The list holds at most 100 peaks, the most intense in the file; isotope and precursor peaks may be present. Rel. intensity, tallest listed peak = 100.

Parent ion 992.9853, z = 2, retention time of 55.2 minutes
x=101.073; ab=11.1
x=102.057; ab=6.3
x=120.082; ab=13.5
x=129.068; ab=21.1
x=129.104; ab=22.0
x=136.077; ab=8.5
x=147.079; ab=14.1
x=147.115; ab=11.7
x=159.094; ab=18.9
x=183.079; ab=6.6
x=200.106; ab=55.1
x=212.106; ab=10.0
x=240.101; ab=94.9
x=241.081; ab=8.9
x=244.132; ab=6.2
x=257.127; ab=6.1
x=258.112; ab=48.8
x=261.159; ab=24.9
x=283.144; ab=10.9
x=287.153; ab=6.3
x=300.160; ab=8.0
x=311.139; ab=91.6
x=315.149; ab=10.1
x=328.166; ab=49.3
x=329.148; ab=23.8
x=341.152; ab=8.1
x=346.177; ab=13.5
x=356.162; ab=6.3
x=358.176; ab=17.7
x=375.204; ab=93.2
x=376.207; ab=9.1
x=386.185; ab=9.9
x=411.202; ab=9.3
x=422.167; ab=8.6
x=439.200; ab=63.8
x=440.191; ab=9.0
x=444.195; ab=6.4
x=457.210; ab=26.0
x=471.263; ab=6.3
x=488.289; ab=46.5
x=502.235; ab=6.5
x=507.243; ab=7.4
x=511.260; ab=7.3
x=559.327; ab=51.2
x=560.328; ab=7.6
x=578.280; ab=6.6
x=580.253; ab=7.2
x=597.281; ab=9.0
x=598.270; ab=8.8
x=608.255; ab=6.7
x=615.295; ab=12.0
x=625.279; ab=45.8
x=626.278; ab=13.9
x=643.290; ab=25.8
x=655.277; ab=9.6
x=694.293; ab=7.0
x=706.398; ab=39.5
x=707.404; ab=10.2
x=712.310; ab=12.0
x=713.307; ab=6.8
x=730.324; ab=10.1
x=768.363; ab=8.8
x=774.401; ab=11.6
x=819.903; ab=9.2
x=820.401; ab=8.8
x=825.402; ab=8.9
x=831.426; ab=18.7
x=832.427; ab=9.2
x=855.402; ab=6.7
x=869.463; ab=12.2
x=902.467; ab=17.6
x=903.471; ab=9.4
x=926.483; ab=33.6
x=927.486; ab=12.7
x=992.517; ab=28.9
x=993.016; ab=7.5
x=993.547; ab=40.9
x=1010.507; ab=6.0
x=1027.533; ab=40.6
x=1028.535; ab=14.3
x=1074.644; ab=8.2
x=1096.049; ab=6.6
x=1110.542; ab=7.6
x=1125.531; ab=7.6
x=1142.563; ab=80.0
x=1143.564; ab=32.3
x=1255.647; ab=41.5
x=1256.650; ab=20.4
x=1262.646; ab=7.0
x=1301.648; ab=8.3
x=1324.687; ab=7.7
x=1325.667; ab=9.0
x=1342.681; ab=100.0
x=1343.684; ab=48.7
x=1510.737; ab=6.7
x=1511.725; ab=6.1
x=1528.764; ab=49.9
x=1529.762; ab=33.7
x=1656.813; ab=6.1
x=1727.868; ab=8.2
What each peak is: 147.115 = y1 +K | 261.159 = y2 +N | 375.204 = y3 +N | 488.289 = y4 +I | 559.327 = y5 +A | 706.398 = y6 +F | 869.463 = y7 +Y | 926.483 = y8 +G | 1027.533 = y9 +T | 1142.563 = y10 +D | 1255.647 = y11 +I | 1342.681 = y12 +S | 1528.764 = y13 +W | 1656.813 = y14 +Q | 1727.868 = y15 +A | 258.112 = b2 +EQ | 329.148 = b3 +A | 457.210 = b4 +Q | 643.290 = b5 +W | 730.324 = b6 +S | 129.104 = y1-H2O | 244.132 = y2-NH3 | 358.176 = y3-NH3 | 471.263 = y4-NH3 | 1010.507 = y9-NH3 | 1125.531 = y10-NH3 | 819.903 = y14-H2O^2 | 240.101 = b2-H2O | 311.139 = b3-H2O | 439.200 = b4-H2O | 625.279 = b5-H2O | 712.310 = b6-H2O | 825.402 = b7-H2O | 102.057 = a1 | 615.295 = a5 | 200.106 = QA internal | 287.153 = QW-CO internal | 315.149 = QW internal | 328.166 = QAQ internal | 386.185 = AQW internal | 502.235 = WSID internal | 101.073 = Q immonium | 120.082 = F immonium | 136.077 = Y immonium | 159.094 = W immonium | 376.207 = y3 M+1 | 560.328 = y5 M+1 | 626.278 = b5-H2O M+1 | 707.404 = y6 M+1 | 820.401 = y14-H2O^2 M+1 | 927.486 = y8 M+1 | 1028.535 = y9 M+1 | 1143.564 = y10 M+1 | 1256.650 = y11 M+1 | 1343.684 = y12 M+1 | 1529.762 = y13 M+1
Candidates, best first:
1. EQAQWSIDTGYFAINNK, secure
Modified residues: none
Chemical formula: C89H129N23O29
Calculated monoisotopic mass: 1983.9327 Da
Precursor error: +11.8 ppm
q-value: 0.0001
Observed mass: 1983.956 Da
Order taken from the database: E1-Q2

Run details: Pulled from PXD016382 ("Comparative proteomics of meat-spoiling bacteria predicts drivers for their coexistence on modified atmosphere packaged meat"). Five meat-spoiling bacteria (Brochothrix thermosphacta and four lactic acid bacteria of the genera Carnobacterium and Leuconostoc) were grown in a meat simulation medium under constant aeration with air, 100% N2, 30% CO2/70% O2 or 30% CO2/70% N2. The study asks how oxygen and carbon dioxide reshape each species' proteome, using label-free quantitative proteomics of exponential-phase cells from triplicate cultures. Sample conditions: material: bacterial cells; medium: meat simulation medium; time: exponential growth phase. Proteins were subjected to digestion with trypsin. Acquisition: HCD on Q Exactive HF-X.